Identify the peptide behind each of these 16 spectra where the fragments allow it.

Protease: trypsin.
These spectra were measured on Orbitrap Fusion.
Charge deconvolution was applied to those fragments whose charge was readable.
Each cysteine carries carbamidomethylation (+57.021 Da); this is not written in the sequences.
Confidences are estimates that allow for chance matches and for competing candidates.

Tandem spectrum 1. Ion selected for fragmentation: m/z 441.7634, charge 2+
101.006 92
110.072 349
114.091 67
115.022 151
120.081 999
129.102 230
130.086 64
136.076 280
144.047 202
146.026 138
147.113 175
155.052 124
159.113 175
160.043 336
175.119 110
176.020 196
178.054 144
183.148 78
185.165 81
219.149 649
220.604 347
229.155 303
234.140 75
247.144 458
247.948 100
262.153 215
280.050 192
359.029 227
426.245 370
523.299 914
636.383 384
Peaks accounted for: no ion series assigned
Sequence: no confident match
Observed mass: 881.512 Da

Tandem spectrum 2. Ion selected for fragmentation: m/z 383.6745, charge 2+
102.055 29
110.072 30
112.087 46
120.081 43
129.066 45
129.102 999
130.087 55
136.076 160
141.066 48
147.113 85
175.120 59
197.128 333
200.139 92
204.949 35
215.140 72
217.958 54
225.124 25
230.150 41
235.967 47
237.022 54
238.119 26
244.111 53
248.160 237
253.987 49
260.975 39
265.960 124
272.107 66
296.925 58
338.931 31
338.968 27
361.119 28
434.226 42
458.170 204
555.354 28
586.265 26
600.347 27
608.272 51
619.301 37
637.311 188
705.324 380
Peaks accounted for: no ion series assigned
Sequence: unidentified
Observed mass: 765.334 Da

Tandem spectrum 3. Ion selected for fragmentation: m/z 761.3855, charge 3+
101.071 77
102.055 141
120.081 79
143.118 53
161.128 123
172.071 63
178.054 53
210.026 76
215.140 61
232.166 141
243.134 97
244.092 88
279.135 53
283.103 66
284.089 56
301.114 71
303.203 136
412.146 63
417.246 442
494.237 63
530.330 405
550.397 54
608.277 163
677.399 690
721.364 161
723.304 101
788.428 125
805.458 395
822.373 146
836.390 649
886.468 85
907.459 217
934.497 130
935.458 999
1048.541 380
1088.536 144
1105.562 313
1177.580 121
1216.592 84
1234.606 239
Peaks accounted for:
  1105.562 y9
  1048.541 b10
  1177.580 b11
  1234.606 b12
  1088.536 y9-17
  1216.592 b12-18
  102.055 E immonium
  120.081 F immonium
Sequence: GKLFDSTIADEGTWTLEDRK, 55%; or anything else, 45%
Observed mass: 2281.135 Da

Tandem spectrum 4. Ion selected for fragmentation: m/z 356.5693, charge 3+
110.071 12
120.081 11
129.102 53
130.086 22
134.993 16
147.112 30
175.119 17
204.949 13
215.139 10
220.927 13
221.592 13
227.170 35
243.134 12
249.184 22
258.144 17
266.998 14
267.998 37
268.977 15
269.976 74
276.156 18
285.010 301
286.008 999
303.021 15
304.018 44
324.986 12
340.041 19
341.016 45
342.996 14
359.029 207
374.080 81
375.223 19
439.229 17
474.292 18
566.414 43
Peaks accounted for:
  147.112 y1
  276.156 y2
  375.223 y3
  474.292 y4
  129.102 y1-18
  130.086 y1-17
  258.144 y2-18
Sequence: RKPVIVVEK, 85%; or anything else, 15%
Mass error: -0.2 ppm
Observed mass: 1066.686 Da

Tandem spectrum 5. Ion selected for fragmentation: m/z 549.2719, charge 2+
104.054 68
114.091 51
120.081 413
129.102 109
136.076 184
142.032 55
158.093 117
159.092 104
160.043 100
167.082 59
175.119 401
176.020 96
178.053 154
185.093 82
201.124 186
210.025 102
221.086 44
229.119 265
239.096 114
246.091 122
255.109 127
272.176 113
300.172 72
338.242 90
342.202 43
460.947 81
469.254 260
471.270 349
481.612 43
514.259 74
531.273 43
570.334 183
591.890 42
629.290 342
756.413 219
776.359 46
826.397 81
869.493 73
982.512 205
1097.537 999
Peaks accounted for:
  175.119 y1
  469.254 y3
  982.512 y7
  514.259 b4
  629.290 b5
  776.359 b6
  158.093 y1-17
  255.109 b2-17
  1097.537 parent
  120.081 F immonium
Sequence: DRIEDFFR, 95%
Mass error: -0.8 ppm
Protein match: Zona pellucida-binding protein 2 (ZPBP2, Q6X784)
Organism: Homo sapiens
Observed mass: 1096.529 Da

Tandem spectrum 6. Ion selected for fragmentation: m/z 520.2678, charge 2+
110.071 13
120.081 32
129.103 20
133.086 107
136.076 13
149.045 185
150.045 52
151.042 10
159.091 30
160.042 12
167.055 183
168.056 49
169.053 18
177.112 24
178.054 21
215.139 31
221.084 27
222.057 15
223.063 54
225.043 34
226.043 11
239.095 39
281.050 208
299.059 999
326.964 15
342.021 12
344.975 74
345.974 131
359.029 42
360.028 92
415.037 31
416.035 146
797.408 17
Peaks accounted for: no ion series assigned
Sequence: unknown
Observed mass: 1038.521 Da

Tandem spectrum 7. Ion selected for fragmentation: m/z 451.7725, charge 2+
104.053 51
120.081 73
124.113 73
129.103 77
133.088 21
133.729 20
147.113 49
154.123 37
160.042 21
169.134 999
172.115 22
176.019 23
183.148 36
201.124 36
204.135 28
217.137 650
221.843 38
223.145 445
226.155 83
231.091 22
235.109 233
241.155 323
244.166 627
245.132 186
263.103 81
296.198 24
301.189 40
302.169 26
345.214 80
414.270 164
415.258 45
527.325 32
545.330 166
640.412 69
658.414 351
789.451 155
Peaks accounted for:
  147.113 y1
  204.135 y2
  658.414 y6
  789.451 y7
  245.132 b2
  129.103 y1-18
  217.137 a2
  104.053 M immonium
Sequence: IMELVLGK, 60%; or anything else, 40%
Observed mass: 901.530 Da

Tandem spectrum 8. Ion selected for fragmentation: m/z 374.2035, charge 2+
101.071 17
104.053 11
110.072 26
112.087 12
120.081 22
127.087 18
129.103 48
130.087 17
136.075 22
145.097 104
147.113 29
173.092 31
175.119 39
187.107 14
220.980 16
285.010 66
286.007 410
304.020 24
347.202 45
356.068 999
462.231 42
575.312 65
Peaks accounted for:
  175.119 y1
  347.202 y3
  462.231 y4
  575.312 y5
  173.092 b2
  145.097 a2
  112.087 R-17 immonium
Sequence: TAIDTAR, 75%; or anything else, 25%
Observed mass: 746.392 Da

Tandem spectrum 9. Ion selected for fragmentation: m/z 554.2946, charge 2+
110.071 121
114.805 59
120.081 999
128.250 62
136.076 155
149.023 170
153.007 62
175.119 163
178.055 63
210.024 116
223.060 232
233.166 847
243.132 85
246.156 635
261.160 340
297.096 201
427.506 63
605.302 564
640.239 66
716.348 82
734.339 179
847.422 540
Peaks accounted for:
  175.119 y1
  246.156 y2
  605.302 y5
  734.339 y6
  847.422 y7
  261.160 b2
  233.166 a2
  243.132 LE internal
  120.081 F immonium
Sequence: FILEPFDAR, 90%
Mass error: -1.3 ppm
Observed mass: 1106.575 Da

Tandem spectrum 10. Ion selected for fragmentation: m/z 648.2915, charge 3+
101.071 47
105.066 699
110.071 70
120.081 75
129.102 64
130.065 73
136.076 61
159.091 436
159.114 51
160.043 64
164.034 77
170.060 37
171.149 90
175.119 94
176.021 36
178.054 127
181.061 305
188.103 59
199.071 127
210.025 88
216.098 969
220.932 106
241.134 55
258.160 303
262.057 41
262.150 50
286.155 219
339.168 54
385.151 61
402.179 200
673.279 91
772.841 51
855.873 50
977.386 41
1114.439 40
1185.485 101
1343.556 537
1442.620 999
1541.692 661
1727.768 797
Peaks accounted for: no ion series assigned
Sequence: no confident match
Observed mass: 1941.853 Da

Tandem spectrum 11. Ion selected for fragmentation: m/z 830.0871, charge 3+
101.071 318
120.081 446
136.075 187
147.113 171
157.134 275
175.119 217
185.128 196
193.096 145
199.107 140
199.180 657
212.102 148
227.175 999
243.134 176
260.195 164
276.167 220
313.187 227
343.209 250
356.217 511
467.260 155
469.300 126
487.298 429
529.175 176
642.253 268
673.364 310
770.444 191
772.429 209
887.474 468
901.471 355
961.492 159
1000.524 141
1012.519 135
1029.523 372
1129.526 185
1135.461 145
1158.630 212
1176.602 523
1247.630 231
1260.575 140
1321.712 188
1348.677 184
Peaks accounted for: no ion series assigned
Sequence: unknown
Observed mass: 2487.239 Da

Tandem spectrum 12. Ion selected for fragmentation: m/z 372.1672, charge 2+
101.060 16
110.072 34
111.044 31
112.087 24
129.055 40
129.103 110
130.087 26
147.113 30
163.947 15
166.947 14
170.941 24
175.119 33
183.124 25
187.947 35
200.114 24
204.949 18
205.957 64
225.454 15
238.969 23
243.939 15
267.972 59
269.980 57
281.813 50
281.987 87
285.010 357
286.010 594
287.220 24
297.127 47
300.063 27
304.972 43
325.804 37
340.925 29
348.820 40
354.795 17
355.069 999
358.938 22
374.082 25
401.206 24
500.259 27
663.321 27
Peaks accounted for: no ion series assigned
Sequence: no confident match
Observed mass: 742.320 Da

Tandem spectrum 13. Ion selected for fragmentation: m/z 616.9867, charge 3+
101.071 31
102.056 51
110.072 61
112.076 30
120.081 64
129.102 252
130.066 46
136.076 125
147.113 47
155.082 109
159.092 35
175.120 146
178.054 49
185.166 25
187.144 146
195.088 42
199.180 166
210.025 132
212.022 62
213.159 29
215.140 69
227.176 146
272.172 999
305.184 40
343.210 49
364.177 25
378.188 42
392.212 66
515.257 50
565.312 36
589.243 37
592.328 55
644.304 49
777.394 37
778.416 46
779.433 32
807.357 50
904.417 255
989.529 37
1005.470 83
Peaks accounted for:
  175.120 y1
  272.172 y2
  213.159 b2
  565.312 b6
  777.394 b8
  989.529 b10
  185.166 a2
  102.056 E immonium
  110.072 H immonium
Sequence: VLGHGTPDVLKETDDPR, 70%; or anything else, 30%
Observed mass: 1847.938 Da

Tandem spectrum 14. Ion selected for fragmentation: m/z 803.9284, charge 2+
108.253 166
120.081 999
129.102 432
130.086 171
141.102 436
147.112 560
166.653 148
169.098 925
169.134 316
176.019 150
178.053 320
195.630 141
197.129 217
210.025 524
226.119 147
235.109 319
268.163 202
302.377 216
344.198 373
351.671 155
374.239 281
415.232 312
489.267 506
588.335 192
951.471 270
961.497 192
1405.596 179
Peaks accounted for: no ion series assigned
Sequence: unknown
Observed mass: 1605.842 Da

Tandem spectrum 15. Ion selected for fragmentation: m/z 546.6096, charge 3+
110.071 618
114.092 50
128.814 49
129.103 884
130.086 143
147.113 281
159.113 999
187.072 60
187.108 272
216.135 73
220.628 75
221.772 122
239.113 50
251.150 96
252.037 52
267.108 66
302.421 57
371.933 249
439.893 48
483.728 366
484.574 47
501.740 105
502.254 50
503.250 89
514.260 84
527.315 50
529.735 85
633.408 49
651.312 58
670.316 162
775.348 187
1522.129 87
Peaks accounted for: no ion series assigned
Sequence: unknown
Observed mass: 1636.807 Da

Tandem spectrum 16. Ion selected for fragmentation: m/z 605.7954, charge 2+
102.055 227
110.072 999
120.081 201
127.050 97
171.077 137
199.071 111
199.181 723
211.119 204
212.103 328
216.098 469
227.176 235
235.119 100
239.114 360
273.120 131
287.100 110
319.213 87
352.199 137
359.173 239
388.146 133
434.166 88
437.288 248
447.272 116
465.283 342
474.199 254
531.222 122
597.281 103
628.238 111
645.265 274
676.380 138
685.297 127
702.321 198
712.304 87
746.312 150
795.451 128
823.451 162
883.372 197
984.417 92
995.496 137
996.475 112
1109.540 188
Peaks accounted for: no ion series assigned
Sequence: not identified
Observed mass: 1209.576 Da